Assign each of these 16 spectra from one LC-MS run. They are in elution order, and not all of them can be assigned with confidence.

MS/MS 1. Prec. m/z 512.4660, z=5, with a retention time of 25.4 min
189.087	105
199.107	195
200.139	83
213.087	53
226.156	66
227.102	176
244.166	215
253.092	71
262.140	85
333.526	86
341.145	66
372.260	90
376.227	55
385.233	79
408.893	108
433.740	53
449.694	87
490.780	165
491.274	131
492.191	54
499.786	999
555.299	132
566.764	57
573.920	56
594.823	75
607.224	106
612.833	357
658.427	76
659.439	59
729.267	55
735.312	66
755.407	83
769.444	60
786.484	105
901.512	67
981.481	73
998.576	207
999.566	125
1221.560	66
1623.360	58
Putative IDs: {"TSSSDSAEVAKSALPEPDQSAKKPK": "good, 90%"}
Chemical formula: C107H180N30O42 | Calculated monoisotopic mass: 2557.2871 Da | Order not shown by the fragments: T1-S2, S3-A13, P15-E16, S20-K22, P24-K25
Interpreted peaks: [(244.166, "y2"), (372.260, "y3"), (658.427, "y6"), (786.484, "y7"), (901.512, "y8"), (499.786, "y9^2"), (333.526, "y9^3"), (612.833, "y11^2"), (408.893, "y11^3"), (189.087, "b2"), (1221.560, "b13"), (226.156, "y2-H2O"), (385.233, "y7-NH3^2"), (490.780, "y9-H2O^2"), (491.274, "y9-NH3^2"), (555.299, "y10-H2O^2"), (566.764, "b12-H2O^2"), (199.107, "internal-PE-CO"), (200.139, "internal-AK"), (213.087, "internal-PD"), (227.102, "internal-PE"), (341.145, "internal-PDQ")]

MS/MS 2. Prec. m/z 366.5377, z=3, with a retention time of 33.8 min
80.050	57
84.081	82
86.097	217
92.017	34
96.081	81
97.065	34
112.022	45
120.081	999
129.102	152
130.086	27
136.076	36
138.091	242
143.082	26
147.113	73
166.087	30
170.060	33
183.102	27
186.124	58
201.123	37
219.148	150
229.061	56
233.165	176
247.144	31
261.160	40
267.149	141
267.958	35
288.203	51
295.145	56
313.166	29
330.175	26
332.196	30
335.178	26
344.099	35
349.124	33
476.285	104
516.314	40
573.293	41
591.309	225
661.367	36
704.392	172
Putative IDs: {"VFFLDGSGKK": "firm, 99%"}
Chemical formula: C52H80N12O14 | Calculated monoisotopic mass: 1096.5917 Da | Order not shown by the fragments: V1-F2, G6-K9
Interpreted peaks: [(147.113, "y1"), (476.285, "y5"), (591.309, "y6"), (704.392, "y7"), (247.144, "b2"), (129.102, "y1-H2O"), (130.086, "y1-NH3"), (573.293, "y6-H2O"), (219.148, "a2"), (186.124, "internal-GK"), (233.165, "internal-FL-CO"), (261.160, "internal-FL"), (267.149, "internal-FF-CO"), (295.145, "internal-FF"), (330.175, "internal-GSGK"), (84.081, "imm K-NH3"), (86.097, "imm L/I"), (120.081, "imm F")]

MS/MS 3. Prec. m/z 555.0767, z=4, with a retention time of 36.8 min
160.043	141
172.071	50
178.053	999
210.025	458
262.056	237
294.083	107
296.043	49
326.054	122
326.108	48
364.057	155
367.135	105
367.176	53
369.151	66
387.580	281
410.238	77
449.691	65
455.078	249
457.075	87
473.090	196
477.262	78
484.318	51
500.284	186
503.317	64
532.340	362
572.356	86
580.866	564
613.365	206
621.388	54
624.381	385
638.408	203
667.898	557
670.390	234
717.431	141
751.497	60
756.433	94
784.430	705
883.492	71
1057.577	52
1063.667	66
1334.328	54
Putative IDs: {"RITELGNVSSPPSKIPLRPR": "firm, 99%"}
Chemical formula: C97H169N31O28 | Calculated monoisotopic mass: 2216.2753 Da | Order not shown by the fragments: R1-E4, P12-K14, P16-R20
Interpreted peaks: [(638.408, "y5"), (751.497, "y6"), (1063.667, "y9"), (532.340, "y9^2"), (580.866, "y10^2"), (387.580, "y10^3"), (624.381, "y11^2"), (667.898, "y12^2"), (717.431, "y13^2"), (500.284, "b4"), (613.365, "b5"), (670.390, "b6"), (784.430, "b7"), (883.492, "b8"), (621.388, "y5-NH3"), (572.356, "y10-NH3^2"), (477.262, "b9-NH3^2"), (756.433, "a7"), (172.071, "internal-GN"), (410.238, "internal-PPSK")]

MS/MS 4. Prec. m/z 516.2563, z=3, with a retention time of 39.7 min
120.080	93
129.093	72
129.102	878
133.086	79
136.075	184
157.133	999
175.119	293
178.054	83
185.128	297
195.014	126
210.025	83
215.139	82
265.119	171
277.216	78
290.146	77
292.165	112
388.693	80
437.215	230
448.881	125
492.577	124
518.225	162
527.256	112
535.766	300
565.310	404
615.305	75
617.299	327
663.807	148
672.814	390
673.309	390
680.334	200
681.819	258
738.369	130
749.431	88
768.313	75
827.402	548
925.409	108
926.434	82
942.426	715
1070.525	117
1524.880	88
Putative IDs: {"ALEYKDFDKFDR": "firm, 99%"}
Chemical formula: C71H103N17O22 | Calculated monoisotopic mass: 1545.7464 Da | Order not shown by the fragments: none
Interpreted peaks: [(175.119, "y1"), (290.146, "y2"), (437.215, "y3"), (565.310, "y4"), (680.334, "y5"), (827.402, "y6"), (942.426, "y7"), (1070.525, "y8"), (535.766, "y8^2"), (617.299, "y9^2"), (681.819, "y10^2"), (492.577, "y11^3"), (185.128, "b2"), (925.409, "y7-NH3"), (527.256, "y8-NH3^2"), (672.814, "y10-H2O^2"), (673.309, "y10-NH3^2"), (157.133, "a2"), (292.165, "internal-YK"), (120.080, "imm F"), (136.075, "imm Y")]

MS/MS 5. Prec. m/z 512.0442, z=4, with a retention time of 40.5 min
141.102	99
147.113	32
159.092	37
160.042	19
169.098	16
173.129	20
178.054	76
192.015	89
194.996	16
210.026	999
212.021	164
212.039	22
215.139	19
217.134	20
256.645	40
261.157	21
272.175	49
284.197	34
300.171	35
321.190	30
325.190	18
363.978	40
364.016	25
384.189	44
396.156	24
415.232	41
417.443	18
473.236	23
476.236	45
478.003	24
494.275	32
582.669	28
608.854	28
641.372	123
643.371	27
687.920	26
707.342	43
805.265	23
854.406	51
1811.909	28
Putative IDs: {"LWIEEHIKVTGKVPPGNK": "good, 90%"}
Chemical formula: C95H153N25O25 | Calculated monoisotopic mass: 2044.1469 Da | Order not shown by the fragments: L1-W2, I3-E5, H6-V13, P15-G16
Interpreted peaks: [(147.113, "y1"), (261.157, "y2"), (415.232, "y4"), (256.645, "y5^2"), (687.920, "y13^2"), (582.669, "y16^3"), (300.171, "b2"), (272.175, "a2"), (159.092, "imm W")]

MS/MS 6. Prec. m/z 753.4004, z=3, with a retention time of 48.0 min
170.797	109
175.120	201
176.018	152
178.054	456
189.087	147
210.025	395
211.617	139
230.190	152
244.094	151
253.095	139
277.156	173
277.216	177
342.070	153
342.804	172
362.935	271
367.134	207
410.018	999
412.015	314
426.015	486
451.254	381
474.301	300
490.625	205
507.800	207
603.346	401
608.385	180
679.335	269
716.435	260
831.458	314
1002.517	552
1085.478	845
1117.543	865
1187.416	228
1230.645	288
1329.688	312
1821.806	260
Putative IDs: {"SEKVKDEIVLDGNDIELVSR": "good, 90%"}
Chemical formula: C96H164N26O36 | Calculated monoisotopic mass: 2257.1802 Da | Order not shown by the fragments: S1-I8, G12-N13, L17-S19
Interpreted peaks: [(175.120, "y1"), (474.301, "y4"), (603.346, "y5"), (716.435, "y6"), (831.458, "y7"), (1002.517, "y9"), (1117.543, "y10"), (1230.645, "y11"), (1329.688, "y12"), (189.087, "a2")]

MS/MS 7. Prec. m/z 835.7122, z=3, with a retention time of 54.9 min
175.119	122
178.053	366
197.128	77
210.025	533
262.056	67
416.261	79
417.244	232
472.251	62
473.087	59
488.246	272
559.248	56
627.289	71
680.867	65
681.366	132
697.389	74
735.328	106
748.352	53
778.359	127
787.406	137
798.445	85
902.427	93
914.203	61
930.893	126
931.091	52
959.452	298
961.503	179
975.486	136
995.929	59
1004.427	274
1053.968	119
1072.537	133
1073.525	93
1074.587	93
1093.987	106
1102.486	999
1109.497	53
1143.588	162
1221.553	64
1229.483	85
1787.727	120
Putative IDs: {"[Acetyl]-MKPVFC[Carbamidomethyl]GNFEYDARESDLER": "good, 90%"}
Chemical formula: C108H161N29O36S2 | Calculated monoisotopic mass: 2504.1100 Da | Order not shown by the fragments: M1-K2, C6-E10, Y11-D12, A13-R14, E15-D17, L18-E19
Interpreted peaks: [(175.119, "y1"), (417.244, "y3"), (748.352, "y6"), (975.486, "y8"), (488.246, "y8^2"), (627.289, "y10^2"), (930.893, "y15^2"), (1004.427, "y16^2"), (1053.968, "y17^2"), (1102.486, "y18^2"), (735.328, "y18^3"), (1093.987, "y18-NH3^2"), (197.128, "internal-PV")]

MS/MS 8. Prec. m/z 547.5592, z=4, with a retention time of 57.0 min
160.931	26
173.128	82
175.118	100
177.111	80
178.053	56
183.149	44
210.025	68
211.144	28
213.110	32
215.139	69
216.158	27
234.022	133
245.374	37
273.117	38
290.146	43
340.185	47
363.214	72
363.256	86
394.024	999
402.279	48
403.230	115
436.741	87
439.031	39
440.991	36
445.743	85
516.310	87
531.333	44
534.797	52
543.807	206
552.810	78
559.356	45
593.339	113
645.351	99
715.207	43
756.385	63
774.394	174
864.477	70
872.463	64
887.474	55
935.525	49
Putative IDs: {"LTPGRHVELTVPLEELIDR": "firm, 99%"}
Chemical formula: C97H163N27O30 | Calculated monoisotopic mass: 2186.2059 Da | Order not shown by the fragments: L1-T2, P3-E8, L9-T10, V11-P12
Interpreted peaks: [(175.118, "y1"), (290.146, "y2"), (403.230, "y3"), (516.310, "y4"), (645.351, "y5"), (774.394, "y6"), (887.474, "y7"), (215.139, "b2"), (445.743, "b8^2"), (552.810, "b10^2"), (273.117, "y2-NH3"), (756.385, "y6-H2O"), (872.463, "b8-H2O"), (436.741, "b8-H2O^2"), (543.807, "b10-H2O^2"), (593.339, "b11-H2O^2"), (340.185, "internal-PLE")]

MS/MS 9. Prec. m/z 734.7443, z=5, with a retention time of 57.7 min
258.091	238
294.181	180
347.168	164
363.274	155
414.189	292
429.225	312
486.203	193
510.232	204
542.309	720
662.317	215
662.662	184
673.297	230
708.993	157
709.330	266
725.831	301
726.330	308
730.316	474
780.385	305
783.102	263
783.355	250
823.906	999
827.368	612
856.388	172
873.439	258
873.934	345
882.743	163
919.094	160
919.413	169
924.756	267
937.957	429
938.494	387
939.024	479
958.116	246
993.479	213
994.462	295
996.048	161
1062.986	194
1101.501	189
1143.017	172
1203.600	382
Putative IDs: {"NKWIPC[Carbamidomethyl]VEFELEHGFVYREHGNTPGYYDGR": "good, 90%"}
Chemical formula: C167H233N45O48S | Calculated monoisotopic mass: 3668.6895 Da | Order not shown by the fragments: N1-W3, P5-V7, E8-E12, G14-V16, Y17-T23, D28-R30
Interpreted peaks: [(347.168, "y3"), (510.232, "y4"), (673.297, "y5"), (730.316, "y6"), (827.368, "y7"), (414.189, "y7^2"), (994.462, "y17^2"), (1062.986, "y18^2"), (708.993, "y18^3"), (924.756, "y23^3"), (429.225, "b3"), (542.309, "b4"), (993.479, "b16^2"), (662.662, "b16^3"), (486.203, "internal-PC[Carbamidomethyl]VE"), (709.330, "y18^3 13C")]

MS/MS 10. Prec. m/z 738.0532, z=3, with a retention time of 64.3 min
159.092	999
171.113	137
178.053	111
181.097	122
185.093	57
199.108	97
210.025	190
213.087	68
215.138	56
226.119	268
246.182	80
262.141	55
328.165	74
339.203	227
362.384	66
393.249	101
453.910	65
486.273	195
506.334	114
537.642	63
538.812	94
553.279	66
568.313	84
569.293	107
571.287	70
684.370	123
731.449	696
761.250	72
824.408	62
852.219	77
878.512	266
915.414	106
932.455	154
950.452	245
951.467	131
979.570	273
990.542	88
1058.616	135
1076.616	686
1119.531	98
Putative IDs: {"ETLKNYSNWPTFPQIFVK": "good, 90%"}
Chemical formula: C106H154N24O28 | Calculated monoisotopic mass: 2211.1364 Da | Order not shown by the fragments: E1-N8, P13-Q14, V17-K18
Interpreted peaks: [(246.182, "y2"), (393.249, "y3"), (506.334, "y4"), (731.449, "y6"), (878.512, "y7"), (979.570, "y8"), (1076.616, "y9"), (538.812, "y9^2"), (950.452, "b8"), (1058.616, "y9-H2O"), (213.087, "b2-H2O"), (568.313, "b5-H2O"), (569.293, "b5-NH3"), (932.455, "b8-H2O"), (1119.531, "b9-NH3"), (171.113, "internal-PT-CO"), (181.097, "internal-PT-H2O"), (199.108, "internal-PT"), (215.138, "internal-TL"), (226.119, "internal-PQ"), (339.203, "internal-PQI"), (486.273, "internal-FPQI"), (571.287, "internal-PTFPQ"), (684.370, "internal-PTFPQI"), (159.092, "imm W")]

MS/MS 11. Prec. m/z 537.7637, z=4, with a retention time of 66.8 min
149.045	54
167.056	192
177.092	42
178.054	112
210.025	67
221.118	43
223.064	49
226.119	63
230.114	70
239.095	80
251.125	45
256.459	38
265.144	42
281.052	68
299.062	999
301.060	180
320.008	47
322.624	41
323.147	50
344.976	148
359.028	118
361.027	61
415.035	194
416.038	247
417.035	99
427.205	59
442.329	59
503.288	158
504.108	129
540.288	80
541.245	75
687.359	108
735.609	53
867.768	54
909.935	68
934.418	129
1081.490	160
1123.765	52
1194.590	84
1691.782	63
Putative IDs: {"TQTSFFNKLFSC[Carbamidomethyl]FIRHD": "good, 90%"}
Chemical formula: C98H142N26O27S | Calculated monoisotopic mass: 2147.0258 Da | Order not shown by the fragments: T1-Q2, T3-L9, S11-C12, R15-D17
Interpreted peaks: [(427.205, "y3"), (540.288, "y4"), (687.359, "y5"), (934.418, "y7"), (1081.490, "y8"), (541.245, "y8^2"), (230.114, "b2")]

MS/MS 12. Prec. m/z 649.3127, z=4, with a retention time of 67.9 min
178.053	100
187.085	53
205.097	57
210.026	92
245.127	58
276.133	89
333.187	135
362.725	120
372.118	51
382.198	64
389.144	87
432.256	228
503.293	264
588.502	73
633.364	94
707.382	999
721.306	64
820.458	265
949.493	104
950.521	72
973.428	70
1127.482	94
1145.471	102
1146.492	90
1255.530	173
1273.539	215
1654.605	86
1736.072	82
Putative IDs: {"EGYTIHGNTGDQWSDLLGFAVASR": "good, 90%"}
Chemical formula: C114H168N32O38 | Calculated monoisotopic mass: 2593.2197 Da | Order not shown by the fragments: E1-T9, G10-D11, W13-L16, G18-F19, A22-R24
Interpreted peaks: [(333.187, "y3"), (432.256, "y4"), (503.293, "y5"), (707.382, "y7"), (820.458, "y8"), (973.428, "b9"), (1145.471, "b11"), (1273.539, "b12"), (245.127, "y2-NH3"), (1127.482, "b11-H2O"), (1255.530, "b12-H2O"), (721.306, "b13-H2O^2"), (205.097, "internal-GF"), (276.133, "internal-GFA"), (389.144, "internal-WSD")]

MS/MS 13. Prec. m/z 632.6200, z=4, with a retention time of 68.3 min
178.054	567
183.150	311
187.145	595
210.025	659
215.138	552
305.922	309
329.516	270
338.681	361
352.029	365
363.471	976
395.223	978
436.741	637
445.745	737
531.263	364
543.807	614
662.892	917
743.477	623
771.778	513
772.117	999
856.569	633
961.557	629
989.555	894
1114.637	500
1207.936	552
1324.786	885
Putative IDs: {"LTPGRHVELTVPLEELIDRLVK": "good, 90%"}
Chemical formula: C114H195N31O33 | Calculated monoisotopic mass: 2526.4534 Da | Order not shown by the fragments: L1-T2, P3-E8, L9-V11, P12-L13, I17-K22
Interpreted peaks: [(743.477, "y6"), (856.569, "y7"), (1114.637, "y9"), (1324.786, "y11"), (662.892, "y11^2"), (771.778, "y20^3"), (215.138, "b2"), (445.745, "b8^2"), (436.741, "b8-H2O^2"), (543.807, "b10-H2O^2"), (187.145, "a2"), (772.117, "y20^3 13C")]

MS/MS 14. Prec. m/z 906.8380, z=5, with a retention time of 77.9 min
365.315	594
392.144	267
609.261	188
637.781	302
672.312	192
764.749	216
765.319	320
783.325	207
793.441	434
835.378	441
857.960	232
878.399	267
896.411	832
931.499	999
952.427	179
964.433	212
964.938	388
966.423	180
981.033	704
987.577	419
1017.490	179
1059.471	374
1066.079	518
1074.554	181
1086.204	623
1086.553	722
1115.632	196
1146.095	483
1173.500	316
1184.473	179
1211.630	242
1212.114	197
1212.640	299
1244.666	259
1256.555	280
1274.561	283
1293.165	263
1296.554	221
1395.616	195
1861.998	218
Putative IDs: {"IHDENSSLYNTPPC[Carbamidomethyl]FGIYMC[Carbamidomethyl]GLVFEDLLEQGGLKEVEKK": "good, 90%"}
Chemical formula: C201H309N49O64S3 | Calculated monoisotopic mass: 4529.1593 Da | Order not shown by the fragments: I1-N5, P12-I17, G21-L22, D26-L28, G31-K39
Interpreted peaks: [(987.577, "y9"), (1115.632, "y10"), (1244.666, "y11"), (793.441, "y14^2"), (857.960, "y15^2"), (1861.998, "y16"), (931.499, "y16^2"), (981.033, "y17^2"), (1066.079, "y19^2"), (1146.095, "y20^2"), (1211.630, "y21^2"), (1293.165, "y22^2"), (1086.204, "y28^3"), (609.261, "b5"), (783.325, "b7"), (896.411, "b8"), (1059.471, "b9"), (1173.500, "b10"), (1274.561, "b11"), (637.781, "b11^2"), (765.319, "b7-H2O"), (878.399, "b8-H2O"), (1256.555, "b11-H2O"), (964.433, "b17-H2O^2"), (964.938, "b17-NH3^2"), (392.144, "internal-FED"), (672.312, "internal-PPC[Carbamidomethyl]FGI")]

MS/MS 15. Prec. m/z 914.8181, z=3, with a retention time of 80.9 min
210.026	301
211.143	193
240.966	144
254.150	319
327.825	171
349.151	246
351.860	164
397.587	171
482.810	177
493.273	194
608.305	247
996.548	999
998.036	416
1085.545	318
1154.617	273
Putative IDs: {"ASIYNAMPLAGVEKLVAFMKDFQAK": "tentative, 60%"}
Interpreted peaks: [(493.273, "y4"), (608.305, "y5"), (1085.545, "y9"), (996.548, "y18^2"), (1154.617, "y21^2"), (254.150, "b3-H2O"), (211.143, "internal-PL"), (349.151, "internal-YNA")]

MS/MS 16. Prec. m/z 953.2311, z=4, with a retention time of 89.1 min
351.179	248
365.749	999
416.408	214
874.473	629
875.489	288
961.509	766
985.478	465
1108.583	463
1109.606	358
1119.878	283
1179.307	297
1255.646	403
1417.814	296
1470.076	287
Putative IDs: {"NHVYLVMGAIEKEGYTLYC[Carbamidomethyl]TVLFFSPQGQFLGK": "tentative, 60%"}
Interpreted peaks: [(874.473, "y8"), (961.509, "y9"), (1108.583, "y10"), (1255.646, "y11"), (351.179, "b3"), (985.478, "b9")]

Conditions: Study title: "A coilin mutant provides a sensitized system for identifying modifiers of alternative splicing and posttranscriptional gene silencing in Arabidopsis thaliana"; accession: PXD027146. Derived from Arabidopsis thaliana. The sample: strain: Col-0; material: seedlings; time: 2 weeks old. Protease for the digest: trypsin. These are HCD spectra acquired on Q Exactive.